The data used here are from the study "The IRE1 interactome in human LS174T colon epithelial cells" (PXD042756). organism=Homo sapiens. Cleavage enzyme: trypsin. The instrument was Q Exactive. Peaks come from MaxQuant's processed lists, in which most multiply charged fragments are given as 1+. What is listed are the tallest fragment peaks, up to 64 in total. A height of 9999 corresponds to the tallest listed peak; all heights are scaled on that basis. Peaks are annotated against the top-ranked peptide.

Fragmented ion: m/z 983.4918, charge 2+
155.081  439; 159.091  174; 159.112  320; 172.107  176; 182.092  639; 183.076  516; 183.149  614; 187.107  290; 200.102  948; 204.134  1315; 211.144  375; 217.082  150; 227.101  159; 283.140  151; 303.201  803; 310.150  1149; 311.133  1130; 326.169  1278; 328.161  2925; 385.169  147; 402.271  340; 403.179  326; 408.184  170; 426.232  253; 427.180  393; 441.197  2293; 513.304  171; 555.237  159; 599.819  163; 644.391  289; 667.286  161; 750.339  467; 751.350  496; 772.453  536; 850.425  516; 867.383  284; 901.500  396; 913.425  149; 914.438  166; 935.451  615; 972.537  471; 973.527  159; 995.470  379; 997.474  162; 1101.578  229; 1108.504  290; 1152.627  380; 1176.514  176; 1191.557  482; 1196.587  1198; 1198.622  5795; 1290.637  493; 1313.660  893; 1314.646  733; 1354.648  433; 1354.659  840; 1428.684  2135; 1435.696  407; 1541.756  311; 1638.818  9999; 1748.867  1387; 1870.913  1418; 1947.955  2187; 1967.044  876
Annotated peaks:
- 204.134: y2
- 303.201: y3
- 402.271: y4
- 644.391: y6
- 772.453: y7
- 901.500: y8
- 972.537: y9
- 1101.578: y10
- 1198.622: y11
- 599.819: y11++
- 1313.660: y12
- 1428.684: y13
- 1541.756: y14
- 1638.818: y15
- 200.102: b2
- 328.161: b3
- 187.107: y2-NH3
- 513.304: y5-H2O
- 1748.867: y16-H2O
- 182.092: b2-H2O
- 183.076: b2-NH3
- 310.150: b3-H2O
- 311.133: b3-NH3
- 408.184: b4-NH3
- 750.339: b7-H2O
- 1176.514: b11-H2O
- 172.107: a2
- 183.149: int PL-CO
- 211.144: int PL
- 227.101: int PE
- 326.169: int PLD
- 427.180: int PEAE
- 441.197: int PLDD
- 555.237: int PEAEQ
Best match: QAQPLDDPEAEQLT(+27.99)VVGK (highly likely, 90%)
Formula: C84H136N22O32 | Calculated monoisotopic mass: 1964.9691 Da | Precursor error: -0.0 ppm | From protein: Serine/threonine-protein kinase/endoribonuclease IRE2 (ERN2, Q76MJ5) | Protein's organism: Homo sapiens